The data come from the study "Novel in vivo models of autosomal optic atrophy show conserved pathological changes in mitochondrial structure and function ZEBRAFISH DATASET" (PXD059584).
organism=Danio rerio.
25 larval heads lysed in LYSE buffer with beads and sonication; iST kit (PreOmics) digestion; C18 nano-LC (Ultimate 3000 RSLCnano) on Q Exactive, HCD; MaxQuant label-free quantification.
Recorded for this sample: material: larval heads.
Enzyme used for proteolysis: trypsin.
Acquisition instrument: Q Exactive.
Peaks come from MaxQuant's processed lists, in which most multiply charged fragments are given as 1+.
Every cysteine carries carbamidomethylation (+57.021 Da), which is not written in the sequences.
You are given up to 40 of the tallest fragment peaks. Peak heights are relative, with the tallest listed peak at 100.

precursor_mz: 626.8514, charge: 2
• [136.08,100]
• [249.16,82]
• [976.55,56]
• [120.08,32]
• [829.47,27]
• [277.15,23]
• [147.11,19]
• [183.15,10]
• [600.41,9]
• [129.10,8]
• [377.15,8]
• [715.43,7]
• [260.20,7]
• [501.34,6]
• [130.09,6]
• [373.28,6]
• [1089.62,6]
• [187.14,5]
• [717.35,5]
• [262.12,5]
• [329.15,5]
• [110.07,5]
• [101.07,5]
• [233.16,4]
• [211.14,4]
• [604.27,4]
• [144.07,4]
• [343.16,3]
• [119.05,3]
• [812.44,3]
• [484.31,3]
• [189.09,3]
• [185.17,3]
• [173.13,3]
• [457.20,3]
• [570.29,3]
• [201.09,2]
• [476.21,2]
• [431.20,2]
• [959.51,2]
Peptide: YLFNDVQLLK
Certainty: 99%
Monoisotopic mass: 1251.6863 Da
Bond coverage: 9 of 9
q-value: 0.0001
Observed mass: 1251.688 Da
Residues the ladder does not order: none
Ions assigned: 147.11 y1+ +K; 260.20 y2+ +L; 373.28 y3+ +L; 501.34 y4+ +Q; 600.41 y5+ +V; 715.43 y6+ +D; 829.47 y7+ +N; 976.55 y8+ +F; 1089.62 y9+ +L; 277.15 b2+ +YL; 129.10 y1-H2O+; 130.09 y1-NH3+; 484.31 y4-NH3+; 812.44 y7-NH3+; 959.51 y8-NH3+; 249.16 a2+; 262.12 int(FN); 329.15 int(NDV); 343.16 int(DVQ); 377.15 int(FND); 457.20 int(NDVQ); 476.21 int(FNDV); 101.07 imm. Q; 120.08 imm. F; 136.08 imm. Y